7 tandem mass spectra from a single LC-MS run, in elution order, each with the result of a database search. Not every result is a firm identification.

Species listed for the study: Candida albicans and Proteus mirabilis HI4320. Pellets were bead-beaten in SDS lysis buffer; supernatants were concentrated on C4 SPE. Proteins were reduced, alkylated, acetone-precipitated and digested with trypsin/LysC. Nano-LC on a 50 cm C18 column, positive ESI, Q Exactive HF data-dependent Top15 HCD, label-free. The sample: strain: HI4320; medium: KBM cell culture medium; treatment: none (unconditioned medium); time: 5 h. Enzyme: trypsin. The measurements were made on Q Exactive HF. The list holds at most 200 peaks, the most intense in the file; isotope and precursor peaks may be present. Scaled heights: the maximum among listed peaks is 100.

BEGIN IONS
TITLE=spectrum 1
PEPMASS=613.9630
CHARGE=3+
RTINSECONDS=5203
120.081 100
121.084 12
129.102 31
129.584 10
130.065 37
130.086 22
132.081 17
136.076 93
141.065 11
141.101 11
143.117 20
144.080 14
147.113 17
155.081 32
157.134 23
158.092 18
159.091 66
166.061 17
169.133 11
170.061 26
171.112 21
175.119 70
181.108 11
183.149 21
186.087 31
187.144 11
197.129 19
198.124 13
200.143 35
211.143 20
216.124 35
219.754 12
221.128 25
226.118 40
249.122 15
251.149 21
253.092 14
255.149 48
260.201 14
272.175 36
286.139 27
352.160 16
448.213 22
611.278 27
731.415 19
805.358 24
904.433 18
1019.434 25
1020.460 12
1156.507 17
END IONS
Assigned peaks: 136.076 is immonium Y; 158.092 is y(1)-NH3; 159.091 is immonium W; 175.119 is y(1); 272.175 is a(2); 286.139 is internal GLD; 352.160 is internal DVH; 448.213 is y(4); 611.278 is y(5); 805.358 is y(7); 904.433 is y(8); 1019.434 is y(9); 1156.507 is y(10)
Likeliest peptide: WLGLDVHDVGHYGTDR (confidence 90%)
Mods: none; Intensity explained: 35%

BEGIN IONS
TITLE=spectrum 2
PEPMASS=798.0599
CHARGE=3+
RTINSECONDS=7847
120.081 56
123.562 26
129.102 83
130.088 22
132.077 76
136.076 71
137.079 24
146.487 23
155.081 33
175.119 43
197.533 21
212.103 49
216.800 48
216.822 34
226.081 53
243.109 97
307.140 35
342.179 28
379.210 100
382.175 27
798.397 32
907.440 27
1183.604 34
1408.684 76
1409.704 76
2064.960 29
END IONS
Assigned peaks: 120.081 is immonium F; 136.076 is immonium Y; 175.119 is y(1); 212.103 is internal PN; 226.081 is b(2)-NH3; 243.109 is b(2); 342.179 is b(3); 379.210 is y(3); 907.440 is y(7); 1183.604 is y(9); 1408.684 is y(11)
Likeliest peptide: NQVDPNSTKPQYLINWDGFR (confidence 90%)
Mods: none; Intensity explained: 52%

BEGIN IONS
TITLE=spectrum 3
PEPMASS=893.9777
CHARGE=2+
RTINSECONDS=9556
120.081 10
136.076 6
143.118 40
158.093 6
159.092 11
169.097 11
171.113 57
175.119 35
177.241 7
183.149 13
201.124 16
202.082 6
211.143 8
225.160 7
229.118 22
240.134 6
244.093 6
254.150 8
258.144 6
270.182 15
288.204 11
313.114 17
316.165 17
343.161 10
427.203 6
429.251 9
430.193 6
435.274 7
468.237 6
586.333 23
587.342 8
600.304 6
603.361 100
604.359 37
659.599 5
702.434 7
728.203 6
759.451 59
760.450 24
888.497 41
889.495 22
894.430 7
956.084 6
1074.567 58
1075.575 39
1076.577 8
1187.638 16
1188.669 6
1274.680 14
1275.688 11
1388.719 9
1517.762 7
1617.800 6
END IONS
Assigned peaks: 120.081 is immonium F; 143.118 is a(2); 158.093 is y(1)-NH3; 159.092 is immonium W; 169.097 is internal PA; 171.113 is b(2); 175.119 is y(1); 201.124 is internal SL; 202.082 is internal NS; 229.118 is internal VE; 244.093 is internal EN; 254.150 is internal GVP; 270.182 is b(3); 288.204 is y(2); 316.165 is internal PAF; 343.161 is internal VEN; 429.251 is internal PAFL; 430.193 is internal VENS; 435.274 is y(3); 586.333 is y(5)-NH3; 587.342 is y(5)-NH3 isotope; 600.304 is b(6); 603.361 is y(5); 604.359 is y(5) isotope; 702.434 is y(6); 759.451 is y(7); 760.450 is y(7) isotope; 888.497 is y(8); 889.495 is y(8) isotope; 1074.567 is y(9); 1075.575 is y(9) isotope; 1076.577 is y(9) 2nd isotope; 1187.638 is y(10); 1274.680 is y(11); 1275.688 is y(11) isotope; 1388.719 is y(12); 1517.762 is y(13)
Likeliest peptide: AVVENSLWEGVPAFLR (confidence 99%)
Mods: none; Intensity explained: 87%

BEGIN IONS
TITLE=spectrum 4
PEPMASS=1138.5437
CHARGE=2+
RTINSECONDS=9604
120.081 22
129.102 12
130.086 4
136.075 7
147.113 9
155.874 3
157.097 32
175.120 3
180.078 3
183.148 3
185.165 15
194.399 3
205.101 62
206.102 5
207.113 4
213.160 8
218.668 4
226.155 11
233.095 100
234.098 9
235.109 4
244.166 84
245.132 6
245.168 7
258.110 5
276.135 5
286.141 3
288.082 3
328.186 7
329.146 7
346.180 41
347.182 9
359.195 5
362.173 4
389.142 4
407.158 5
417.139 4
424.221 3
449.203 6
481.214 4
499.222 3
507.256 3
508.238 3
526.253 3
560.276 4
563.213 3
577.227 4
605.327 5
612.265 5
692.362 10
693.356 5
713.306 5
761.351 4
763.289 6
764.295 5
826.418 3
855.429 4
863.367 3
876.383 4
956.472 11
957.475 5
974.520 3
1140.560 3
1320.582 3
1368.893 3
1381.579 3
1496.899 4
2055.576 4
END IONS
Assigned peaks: 120.081 is immonium F; 129.102 is y(1)-H2O; 130.086 is y(1)-NH3; 136.075 is immonium Y; 147.113 is y(1); 185.165 is internal LV-CO; 205.101 is a(2); 206.102 is a(2) isotope; 207.113 is internal SF-CO; 213.160 is internal LV; 226.155 is y(2)-H2O; 233.095 is b(2); 234.098 is b(2) isotope; 235.109 is internal SF; 244.166 is y(2); 245.132 is internal ML; 245.168 is y(2) isotope; 258.110 is internal QE; 276.135 is internal FQ; 288.082 is internal DN[Deamidated]G; 328.186 is internal LVD; 329.146 is internal QEA; 346.180 is b(3); 347.182 is b(3) isotope; 359.195 is y(3); 362.173 is internal FVD; 449.203 is internal SFVD; 499.222 is internal TYSF; 560.276 is b(5); 605.327 is y(5); 692.362 is y(6); 855.429 is y(7); 956.472 is y(8); 957.475 is y(8) isotope
Likeliest peptide: TMLVDN[Deamidated]GFQEAITYSFVDPK (confidence 85%)
Mods: deamidation on N6; Intensity explained: 77%

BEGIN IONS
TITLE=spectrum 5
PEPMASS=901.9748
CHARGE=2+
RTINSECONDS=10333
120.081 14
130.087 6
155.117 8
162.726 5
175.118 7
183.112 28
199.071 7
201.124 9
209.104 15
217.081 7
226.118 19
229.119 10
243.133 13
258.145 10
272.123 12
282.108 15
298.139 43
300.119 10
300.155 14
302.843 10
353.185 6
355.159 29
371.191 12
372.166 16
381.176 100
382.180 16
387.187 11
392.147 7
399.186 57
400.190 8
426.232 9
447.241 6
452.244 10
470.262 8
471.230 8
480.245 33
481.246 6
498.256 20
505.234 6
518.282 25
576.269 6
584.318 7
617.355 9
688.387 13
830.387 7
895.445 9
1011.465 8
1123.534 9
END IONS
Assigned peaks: 120.081 is immonium F; 130.087 is y(1)-NH3; 155.117 is a(2); 183.112 is b(2); 199.071 is internal DT-H2O; 201.124 is internal TV; 217.081 is internal DT; 229.119 is internal DL; 243.133 is internal LE; 258.145 is y(2)-H2O; 298.139 is b(3); 300.155 is internal DLA; 371.191 is a(4); 381.176 is b(4)-H2O; 382.180 is b(4)-H2O isotope; 387.187 is y(3)-H2O; 392.147 is internal EFD; 399.186 is b(4); 400.190 is b(4) isotope; 470.262 is a(5); 480.245 is b(5)-H2O; 481.246 is b(5)-H2O isotope; 498.256 is b(5); 518.282 is y(4); 617.355 is y(5); 688.387 is y(6)
Likeliest peptide: [Delta:H(2)C(2)]-VGDTVLEFDLAVLEEK (confidence 40%)

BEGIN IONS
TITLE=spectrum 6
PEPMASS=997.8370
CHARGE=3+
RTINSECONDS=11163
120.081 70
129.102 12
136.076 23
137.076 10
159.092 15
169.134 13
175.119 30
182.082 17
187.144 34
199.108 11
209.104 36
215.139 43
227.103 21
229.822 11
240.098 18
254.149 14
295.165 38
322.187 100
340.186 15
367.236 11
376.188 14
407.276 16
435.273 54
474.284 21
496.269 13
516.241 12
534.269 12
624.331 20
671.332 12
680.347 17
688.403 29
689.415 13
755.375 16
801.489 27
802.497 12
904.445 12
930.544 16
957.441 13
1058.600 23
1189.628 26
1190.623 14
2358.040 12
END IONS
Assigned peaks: 120.081 is immonium F; 136.076 is immonium Y; 182.082 is y(1); 199.108 is internal PE-CO; 209.104 is b(2); 227.103 is internal PE; 254.149 is internal PVG; 295.165 is y(2); 322.187 is b(3); 340.186 is internal PEL; 367.236 is internal IPVG; 407.276 is a(4); 435.273 is b(4); 624.331 is internal PVGIEQ; 688.403 is b(7); 801.489 is b(8); 802.497 is b(8) isotope; 930.544 is b(9); 1058.600 is b(10); 1189.628 is b(11); 1190.623 is b(11) isotope
Likeliest peptide: AHLIPVGIEQMPELNAFDTVFSMGVLY (confidence 90%)
Mods: none; Intensity explained: 63%

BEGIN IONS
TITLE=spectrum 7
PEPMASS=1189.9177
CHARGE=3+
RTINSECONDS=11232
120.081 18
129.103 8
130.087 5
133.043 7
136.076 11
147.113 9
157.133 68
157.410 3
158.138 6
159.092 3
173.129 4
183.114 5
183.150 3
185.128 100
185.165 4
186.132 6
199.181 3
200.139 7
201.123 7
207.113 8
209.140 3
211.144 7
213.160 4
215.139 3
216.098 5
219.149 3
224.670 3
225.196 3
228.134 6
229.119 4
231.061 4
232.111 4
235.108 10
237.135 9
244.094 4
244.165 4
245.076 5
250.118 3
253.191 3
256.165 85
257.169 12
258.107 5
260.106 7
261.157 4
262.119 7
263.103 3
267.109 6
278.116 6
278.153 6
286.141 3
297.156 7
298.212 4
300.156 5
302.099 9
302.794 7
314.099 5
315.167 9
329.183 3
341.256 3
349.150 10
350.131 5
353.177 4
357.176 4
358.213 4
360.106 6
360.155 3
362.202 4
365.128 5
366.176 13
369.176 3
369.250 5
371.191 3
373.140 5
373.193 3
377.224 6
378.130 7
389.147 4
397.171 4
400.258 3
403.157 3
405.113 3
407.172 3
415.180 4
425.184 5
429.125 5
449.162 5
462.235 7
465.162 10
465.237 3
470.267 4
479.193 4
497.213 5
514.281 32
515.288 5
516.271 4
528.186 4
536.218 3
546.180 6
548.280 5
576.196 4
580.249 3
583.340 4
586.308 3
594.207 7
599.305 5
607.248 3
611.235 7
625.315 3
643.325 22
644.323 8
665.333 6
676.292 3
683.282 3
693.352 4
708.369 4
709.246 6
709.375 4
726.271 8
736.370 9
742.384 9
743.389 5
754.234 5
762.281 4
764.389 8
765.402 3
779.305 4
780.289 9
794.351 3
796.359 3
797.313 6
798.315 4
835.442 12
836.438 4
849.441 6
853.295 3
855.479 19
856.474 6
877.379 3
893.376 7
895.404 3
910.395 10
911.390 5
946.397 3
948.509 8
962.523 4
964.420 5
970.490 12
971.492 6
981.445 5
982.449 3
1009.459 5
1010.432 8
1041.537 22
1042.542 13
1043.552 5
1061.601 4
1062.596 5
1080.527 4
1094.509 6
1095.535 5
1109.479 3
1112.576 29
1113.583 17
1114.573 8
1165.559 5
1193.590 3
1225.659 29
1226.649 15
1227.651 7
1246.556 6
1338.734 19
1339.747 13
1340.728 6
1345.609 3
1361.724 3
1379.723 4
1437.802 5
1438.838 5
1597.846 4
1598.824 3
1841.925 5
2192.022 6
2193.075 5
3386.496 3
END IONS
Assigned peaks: 120.081 is immonium F; 129.103 is y(1)-H2O; 130.087 is y(1)-NH3; 133.043 is immonium C(cam); 136.076 is immonium Y; 147.113 is y(1); 157.133 is a(2); 158.138 is a(2) isotope; 185.128 is b(2); 185.165 is internal LV-CO; 186.132 is b(2) isotope; 201.123 is internal LN[Deamidated]-CO; 207.113 is internal YA-CO; 209.140 is internal HV-CO; 213.160 is internal LV; 229.119 is internal LN[Deamidated]; 231.061 is internal DD; 232.111 is internal C[Carbamidomethyl]V-CO; 235.108 is internal YA; 237.135 is internal HV; 245.076 is internal DE; 256.165 is b(3); 257.169 is b(3) isotope; 258.107 is internal AAD; 260.106 is internal C[Carbamidomethyl]V; 262.119 is internal FN; 263.103 is internal FD; 267.109 is internal EH; 278.153 is y(2); 286.141 is internal LN[Deamidated]G; 298.212 is internal IAL; 300.156 is internal ALN[Deamidated]; 302.099 is internal N[Deamidated]GE; 341.256 is a(4); 349.150 is internal NYA; 350.131 is internal SFD; 357.176 is internal ALN[Deamidated]G; 360.106 is internal DDE; 366.176 is internal VEH; 369.250 is b(4); 371.191 is internal LAAD; 373.193 is internal C[Carbamidomethyl]VI; 377.224 is y(3); 378.130 is internal FDD; 389.147 is internal EC[Carbamidomethyl]V; 415.180 is internal LN[Deamidated]GE; 425.184 is internal FNY; 462.235 is internal NYAL; 465.162 is internal SFDD; 514.281 is y(4); 515.288 is y(4) isotope; 548.280 is y(10)-NH3++; 625.315 is y(5)-H2O; 643.325 is y(5); 644.323 is y(5) isotope; 742.384 is y(6); 743.389 is y(6) isotope; 855.479 is y(7); 970.490 is y(8); 971.492 is y(8) isotope; 1041.537 is y(9); 1042.542 is y(9) isotope; 1043.552 is y(9) 2nd isotope; 1094.509 is b(10); 1095.535 is y(10)-NH3; 1112.576 is y(10); 1113.583 is y(10) isotope; 1165.559 is b(11); 1193.590 is y(21)-NH3++; 1225.659 is y(11); 1338.734 is y(12); 1339.747 is y(12) isotope; 1437.802 is y(13); 1597.846 is y(14); 1841.925 is y(16)
Likeliest peptide: AIALN[Deamidated]GEFNYALVSFDDEC[Carbamidomethyl]VILAADLVEHVMK (confidence 80%); else AIALNGEFN[Deamidated]YALVSFDDEC[Carbamidomethyl]VILAADLVEHVMK (confidence 10%)